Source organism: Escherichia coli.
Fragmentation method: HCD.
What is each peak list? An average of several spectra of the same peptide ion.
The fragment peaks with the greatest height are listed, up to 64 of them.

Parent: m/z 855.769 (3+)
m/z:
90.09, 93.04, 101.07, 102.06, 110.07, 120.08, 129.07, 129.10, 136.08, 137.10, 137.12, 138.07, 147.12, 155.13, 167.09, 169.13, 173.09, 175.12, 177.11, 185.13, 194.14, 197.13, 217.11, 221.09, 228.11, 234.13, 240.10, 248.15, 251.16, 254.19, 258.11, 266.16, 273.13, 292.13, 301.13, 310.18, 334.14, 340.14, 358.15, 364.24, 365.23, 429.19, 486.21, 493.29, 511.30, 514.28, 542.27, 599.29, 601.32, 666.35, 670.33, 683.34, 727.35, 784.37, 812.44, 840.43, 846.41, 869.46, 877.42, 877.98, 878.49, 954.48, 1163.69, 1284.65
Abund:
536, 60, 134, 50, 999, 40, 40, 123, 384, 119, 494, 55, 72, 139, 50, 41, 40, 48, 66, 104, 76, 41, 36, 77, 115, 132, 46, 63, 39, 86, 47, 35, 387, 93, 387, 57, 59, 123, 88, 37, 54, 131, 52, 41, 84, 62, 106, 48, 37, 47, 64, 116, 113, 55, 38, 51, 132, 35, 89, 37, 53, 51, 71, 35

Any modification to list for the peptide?
Yes, it carries a heavy SILAC label on K10 and a heavy SILAC label on K23.

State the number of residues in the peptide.
Length: 23 residues.

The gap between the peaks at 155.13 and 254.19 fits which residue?
The separation is 99.06, consistent with valine (V) at residue mass 99.07.

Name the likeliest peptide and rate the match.
HYGALQGLNK[Label:13C(6)15N(2)]AETAEKYGDEQVK[Label:13C(6)15N(2)]
Match confidence: very high
Also possible: nothing close

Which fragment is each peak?
  101.07 immonium Q
  102.06 immonium E
  110.07 immonium H
  129.07 int GA
  136.08 immonium Y
  137.12 y1-H2O
  155.13 y1
  173.09 int TA
  185.13 int AL
  221.09 int YG
  240.10 int EQ-H2O
  251.16 int NK[Label:13C(6)15N(2)]
  254.19 y2
  258.11 int EQ
  273.13 a2
  292.13 int YGA
  301.13 b2
  340.14 b3-H2O
  358.15 b3
  364.24 y3-H2O
  365.23 y3-NH3
  429.19 b4
  493.29 y4-H2O
  511.30 y4
  514.28 a5
  542.27 b5
  670.33 b6
  683.34 y6
  727.35 b7
  812.44 a8
  840.43 b8
  846.41 y7
  954.48 b9

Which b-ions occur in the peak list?
b2, b3, b4, b5, b6, b7, b8 and b9.